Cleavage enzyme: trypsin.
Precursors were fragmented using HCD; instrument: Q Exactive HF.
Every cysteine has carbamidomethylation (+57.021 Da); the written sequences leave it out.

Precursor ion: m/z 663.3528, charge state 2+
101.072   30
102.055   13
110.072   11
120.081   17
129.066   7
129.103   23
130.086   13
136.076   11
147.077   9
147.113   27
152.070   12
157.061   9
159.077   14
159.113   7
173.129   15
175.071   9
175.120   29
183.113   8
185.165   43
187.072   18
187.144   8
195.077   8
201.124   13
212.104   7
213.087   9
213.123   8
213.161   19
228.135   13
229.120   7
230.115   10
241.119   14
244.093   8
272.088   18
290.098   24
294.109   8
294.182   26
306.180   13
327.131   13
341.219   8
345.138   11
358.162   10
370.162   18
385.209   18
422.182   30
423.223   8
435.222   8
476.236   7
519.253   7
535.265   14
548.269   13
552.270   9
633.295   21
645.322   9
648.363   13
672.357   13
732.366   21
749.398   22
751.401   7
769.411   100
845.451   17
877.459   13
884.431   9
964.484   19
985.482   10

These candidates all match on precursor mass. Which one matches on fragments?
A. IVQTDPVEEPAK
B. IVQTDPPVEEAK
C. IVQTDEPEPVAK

B fits best. Matching the b and y ions to the spectrum gives 8 for A, 10 for B and 7 for C.

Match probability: 0.99
Annotation: {"immonium Q": 101.072, "immonium E": 102.055, "y1-H2O": 129.103, "y1-NH3": 130.086, "y1": 147.113, "a2": 185.165, "y2-NH3": 201.124, "b2": 213.161, "int PPV": 294.182, "int QTD-H2O": 327.131, "b3": 341.219, "int QTD": 345.138, "int VEE": 358.162, "y7^2+": 385.209, "int PPVE": 423.223, "y4": 476.236, "y10-H2O^2+": 548.269, "int PPVEE": 552.270, "y6": 672.357, "b7": 751.401, "y7": 769.411, "y8": 884.431, "y9": 985.482}